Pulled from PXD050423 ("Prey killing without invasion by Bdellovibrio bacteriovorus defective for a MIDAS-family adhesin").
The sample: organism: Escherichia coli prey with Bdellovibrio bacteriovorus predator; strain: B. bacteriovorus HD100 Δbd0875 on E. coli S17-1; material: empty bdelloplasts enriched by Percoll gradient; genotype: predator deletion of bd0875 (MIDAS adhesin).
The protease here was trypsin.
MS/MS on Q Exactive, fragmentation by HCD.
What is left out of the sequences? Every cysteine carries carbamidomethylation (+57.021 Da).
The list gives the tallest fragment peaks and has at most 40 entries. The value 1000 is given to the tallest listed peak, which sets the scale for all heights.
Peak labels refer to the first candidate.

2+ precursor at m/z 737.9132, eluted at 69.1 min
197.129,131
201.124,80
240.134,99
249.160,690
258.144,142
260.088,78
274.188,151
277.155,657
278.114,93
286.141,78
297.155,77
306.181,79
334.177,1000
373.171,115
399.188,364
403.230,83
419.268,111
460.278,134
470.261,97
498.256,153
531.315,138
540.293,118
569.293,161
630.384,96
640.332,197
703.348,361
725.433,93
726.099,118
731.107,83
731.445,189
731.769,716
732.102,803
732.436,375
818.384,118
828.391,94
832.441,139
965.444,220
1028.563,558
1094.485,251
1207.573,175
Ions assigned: a2+ at 249.160, y2-H2O+ at 258.144, b2+ at 277.155, internal-DVA at 286.141, a3+ at 306.181, b3+ at 334.177, internal-SDVA at 373.171, internal-PVSD at 399.188, y4+ at 460.278, internal-PVSDV at 498.256, y5+ at 531.315, internal-PVSDVA at 569.293, y6+ at 630.384, y8+ at 832.441, y10+ at 1028.563
Peptide matches:
#1 IYGIPVSDVAALEK	0.99
Modifications: none; Monoisotopic mass: 1473.8079 Da; Bonds covered: 7 of 13; Order not shown by the fragments: I1-Y2, P5-V6, S7-D8, A11-K14